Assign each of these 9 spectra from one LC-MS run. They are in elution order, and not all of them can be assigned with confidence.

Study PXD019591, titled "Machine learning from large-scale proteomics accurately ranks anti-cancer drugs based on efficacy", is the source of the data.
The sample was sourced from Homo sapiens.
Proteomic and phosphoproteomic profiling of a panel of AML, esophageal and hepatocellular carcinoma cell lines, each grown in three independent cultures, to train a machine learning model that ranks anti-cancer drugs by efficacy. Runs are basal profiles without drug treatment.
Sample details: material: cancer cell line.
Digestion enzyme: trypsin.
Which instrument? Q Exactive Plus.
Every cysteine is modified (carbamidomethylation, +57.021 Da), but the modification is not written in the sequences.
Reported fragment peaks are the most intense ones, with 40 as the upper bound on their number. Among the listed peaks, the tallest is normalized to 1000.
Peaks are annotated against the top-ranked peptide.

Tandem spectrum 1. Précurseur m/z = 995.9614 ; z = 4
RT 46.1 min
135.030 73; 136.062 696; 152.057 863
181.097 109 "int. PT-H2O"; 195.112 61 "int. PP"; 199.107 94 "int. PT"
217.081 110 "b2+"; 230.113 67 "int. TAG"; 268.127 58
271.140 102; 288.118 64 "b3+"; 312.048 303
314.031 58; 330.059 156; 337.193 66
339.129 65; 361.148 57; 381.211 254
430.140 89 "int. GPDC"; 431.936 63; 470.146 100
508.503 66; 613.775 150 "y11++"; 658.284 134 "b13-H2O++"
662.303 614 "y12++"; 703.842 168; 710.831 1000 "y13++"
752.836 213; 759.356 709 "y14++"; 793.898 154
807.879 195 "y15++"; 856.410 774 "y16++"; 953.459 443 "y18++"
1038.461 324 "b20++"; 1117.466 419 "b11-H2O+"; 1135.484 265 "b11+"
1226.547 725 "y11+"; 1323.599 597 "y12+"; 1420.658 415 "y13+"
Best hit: SEATAGRS(ph)PPTPTVTLGPDCPPPPPPPPPNNNNNNNSK
Confidence: medium, 70%
Runners-up: SEAT(ph)AGRSPPTPTVTLGPDCPPPPPPPPPNNNNNNNSK, very low, 10%; SEATAGRSPPT(ph)PTVTLGPDCPPPPPPPPPNNNNNNNSK, very low, 5%
The doubt is over which residue is modified.

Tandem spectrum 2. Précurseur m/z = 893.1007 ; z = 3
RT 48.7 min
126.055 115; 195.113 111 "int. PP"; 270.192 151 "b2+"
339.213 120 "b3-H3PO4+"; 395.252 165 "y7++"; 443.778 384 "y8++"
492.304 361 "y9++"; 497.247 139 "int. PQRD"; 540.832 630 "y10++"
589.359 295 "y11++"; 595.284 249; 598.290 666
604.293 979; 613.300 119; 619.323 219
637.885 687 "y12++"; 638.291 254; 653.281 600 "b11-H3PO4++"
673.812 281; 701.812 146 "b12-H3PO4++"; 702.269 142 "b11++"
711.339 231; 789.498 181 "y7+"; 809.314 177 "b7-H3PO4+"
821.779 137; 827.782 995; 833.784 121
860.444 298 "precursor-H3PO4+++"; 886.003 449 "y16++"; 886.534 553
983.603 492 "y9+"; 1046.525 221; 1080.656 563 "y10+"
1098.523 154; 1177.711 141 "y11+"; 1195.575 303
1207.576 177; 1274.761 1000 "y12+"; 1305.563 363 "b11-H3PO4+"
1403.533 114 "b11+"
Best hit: RLS(ph)SSES(ph)PQRDPPPPPPPPPLLR
Confidence: very low, 35%
Runners-up: RLSSS(ph)ES(ph)PQRDPPPPPPPPPLLR, very low, 20%; RLSS(ph)SES(ph)PQRDPPPPPPPPPLLR, very low, 20%; RLS(ph)SS(ph)ESPQRDPPPPPPPPPLLR, very low, 5%
The doubt is over which residue is modified.

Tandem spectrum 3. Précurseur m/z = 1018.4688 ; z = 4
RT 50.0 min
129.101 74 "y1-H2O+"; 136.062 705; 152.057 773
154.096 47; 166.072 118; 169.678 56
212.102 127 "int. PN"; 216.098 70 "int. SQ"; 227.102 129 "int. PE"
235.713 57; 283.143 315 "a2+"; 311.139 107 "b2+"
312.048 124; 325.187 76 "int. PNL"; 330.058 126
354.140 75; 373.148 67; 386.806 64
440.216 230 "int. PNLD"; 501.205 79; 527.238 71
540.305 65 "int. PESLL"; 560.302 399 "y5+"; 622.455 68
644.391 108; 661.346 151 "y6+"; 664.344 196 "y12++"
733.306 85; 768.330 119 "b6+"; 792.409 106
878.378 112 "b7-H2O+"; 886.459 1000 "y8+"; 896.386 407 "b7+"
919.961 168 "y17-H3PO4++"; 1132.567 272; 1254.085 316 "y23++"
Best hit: FYSQQNQPNLDTQSGPESLLNSQS(ph)PESKPQTPSQTK
Confidence: medium, 70%
Runners-up: FYSQQNQPNLDTQSGPESLLNS(ph)QSPESKPQTPSQTK, very low, 15%
The doubt is over which residue is modified.

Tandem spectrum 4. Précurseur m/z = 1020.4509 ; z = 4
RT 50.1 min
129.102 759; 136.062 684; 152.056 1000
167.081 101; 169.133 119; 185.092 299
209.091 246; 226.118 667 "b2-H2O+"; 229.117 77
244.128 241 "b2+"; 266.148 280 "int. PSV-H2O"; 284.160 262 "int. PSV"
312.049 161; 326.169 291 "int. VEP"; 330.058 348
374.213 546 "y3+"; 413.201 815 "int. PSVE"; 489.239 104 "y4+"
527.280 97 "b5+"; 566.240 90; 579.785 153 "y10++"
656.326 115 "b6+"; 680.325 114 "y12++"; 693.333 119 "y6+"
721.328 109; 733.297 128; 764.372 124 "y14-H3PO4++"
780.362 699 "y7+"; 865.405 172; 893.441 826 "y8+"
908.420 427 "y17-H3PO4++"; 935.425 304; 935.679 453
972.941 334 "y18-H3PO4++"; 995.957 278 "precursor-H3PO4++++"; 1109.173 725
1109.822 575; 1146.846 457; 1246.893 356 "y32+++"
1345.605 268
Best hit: DKPSVEPVEEYDYEDLKESSNS(ph)VSNHQLSGFDQAR
Confidence: low, 60%
Runners-up: DKPSVEPVEEYDYEDLKESSNSVS(ph)NHQLSGFDQAR, very low, 15%; DKPSVEPVEEYDYEDLKESS(ph)NSVSNHQLSGFDQAR, very low, 5%; DKPSVEPVEEYDYEDLKES(ph)SNSVSNHQLSGFDQAR, very low, 5%
The doubt is over which residue is modified.

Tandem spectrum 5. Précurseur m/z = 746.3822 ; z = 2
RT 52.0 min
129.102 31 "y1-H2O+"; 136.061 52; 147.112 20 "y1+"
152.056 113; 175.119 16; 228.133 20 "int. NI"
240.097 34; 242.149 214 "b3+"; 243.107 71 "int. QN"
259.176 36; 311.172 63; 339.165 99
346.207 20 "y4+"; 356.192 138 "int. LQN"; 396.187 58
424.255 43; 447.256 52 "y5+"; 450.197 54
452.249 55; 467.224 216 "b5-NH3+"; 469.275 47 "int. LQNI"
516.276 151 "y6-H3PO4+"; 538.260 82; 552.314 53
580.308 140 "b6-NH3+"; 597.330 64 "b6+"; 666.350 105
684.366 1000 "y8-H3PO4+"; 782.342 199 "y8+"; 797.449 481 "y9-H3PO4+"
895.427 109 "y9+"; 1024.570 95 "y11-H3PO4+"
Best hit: GALQNIIPAS(ph)TGAAK
Confidence: fairly high, 95%
Runners-up: none

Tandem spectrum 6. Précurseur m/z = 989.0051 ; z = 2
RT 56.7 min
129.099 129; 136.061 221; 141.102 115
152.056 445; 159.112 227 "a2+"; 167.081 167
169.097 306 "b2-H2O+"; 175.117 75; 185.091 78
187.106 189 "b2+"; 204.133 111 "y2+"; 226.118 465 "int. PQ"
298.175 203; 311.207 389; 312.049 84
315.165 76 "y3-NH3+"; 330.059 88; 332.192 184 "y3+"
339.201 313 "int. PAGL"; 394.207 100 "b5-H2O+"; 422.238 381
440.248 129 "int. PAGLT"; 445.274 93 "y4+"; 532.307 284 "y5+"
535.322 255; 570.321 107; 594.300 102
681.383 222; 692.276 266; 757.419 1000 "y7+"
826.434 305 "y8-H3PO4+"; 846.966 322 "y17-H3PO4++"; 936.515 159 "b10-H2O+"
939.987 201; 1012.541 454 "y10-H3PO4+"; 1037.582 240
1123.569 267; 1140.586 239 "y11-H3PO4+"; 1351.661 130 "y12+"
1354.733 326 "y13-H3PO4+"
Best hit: SVPAGLTLQSVS(ph)PQSLQGK
Confidence: fairly high, 95%
Runners-up: none

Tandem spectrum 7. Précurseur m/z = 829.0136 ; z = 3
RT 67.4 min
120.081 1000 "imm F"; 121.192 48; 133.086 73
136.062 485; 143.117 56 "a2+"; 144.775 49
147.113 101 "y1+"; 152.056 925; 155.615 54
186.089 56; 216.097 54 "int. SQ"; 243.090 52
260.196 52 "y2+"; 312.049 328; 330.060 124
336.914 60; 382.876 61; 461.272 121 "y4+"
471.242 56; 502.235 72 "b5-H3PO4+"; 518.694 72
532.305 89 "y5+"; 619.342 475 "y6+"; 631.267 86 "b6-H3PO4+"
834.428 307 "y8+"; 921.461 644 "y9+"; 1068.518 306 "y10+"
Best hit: GLFS(ph)DEEDSEDLFSSQSASNLK
Confidence: medium, 65%
Runners-up: GLFSDEEDS(ph)EDLFSSQSASNLK, very low, 25%
The doubt is over which residue is modified.

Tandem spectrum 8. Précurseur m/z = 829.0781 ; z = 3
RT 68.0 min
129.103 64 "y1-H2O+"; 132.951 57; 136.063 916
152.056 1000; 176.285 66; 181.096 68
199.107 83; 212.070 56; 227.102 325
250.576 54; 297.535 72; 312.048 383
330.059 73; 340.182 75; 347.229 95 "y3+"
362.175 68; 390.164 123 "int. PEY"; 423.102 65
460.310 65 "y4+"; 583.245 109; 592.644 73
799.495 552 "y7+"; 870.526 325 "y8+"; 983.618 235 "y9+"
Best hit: GRTWTLCGT(ph)PEYLAPEIILSK
Confidence: medium, 70%
Runners-up: GRTWT(ph)LCGTPEYLAPEIILSK, very low, 10%; GRT(ph)WTLCGTPEYLAPEIILSK, very low, 5%
The doubt is over which residue is modified.

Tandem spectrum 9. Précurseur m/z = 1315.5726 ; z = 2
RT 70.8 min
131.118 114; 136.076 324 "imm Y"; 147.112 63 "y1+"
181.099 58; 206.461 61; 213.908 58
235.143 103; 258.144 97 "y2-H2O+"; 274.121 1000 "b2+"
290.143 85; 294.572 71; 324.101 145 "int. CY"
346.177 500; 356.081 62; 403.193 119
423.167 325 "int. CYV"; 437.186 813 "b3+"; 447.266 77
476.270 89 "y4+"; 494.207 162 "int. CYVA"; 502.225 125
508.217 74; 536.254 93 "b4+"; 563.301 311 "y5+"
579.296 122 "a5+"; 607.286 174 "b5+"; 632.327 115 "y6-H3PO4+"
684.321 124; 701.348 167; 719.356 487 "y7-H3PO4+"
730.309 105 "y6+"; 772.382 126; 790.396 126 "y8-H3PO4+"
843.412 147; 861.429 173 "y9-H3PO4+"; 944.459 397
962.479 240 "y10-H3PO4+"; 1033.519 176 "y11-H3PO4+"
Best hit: LCYVALDFEQEMATAASS(ph)SSLEK
Confidence: fairly high, 85%
Runners-up: LCYVALDFEQEMATAAS(ph)SSSLEK, very low, 5%; LCYVALDFEQEMATAASSS(ph)SLEK, very low, 5%
The doubt is over which residue is modified.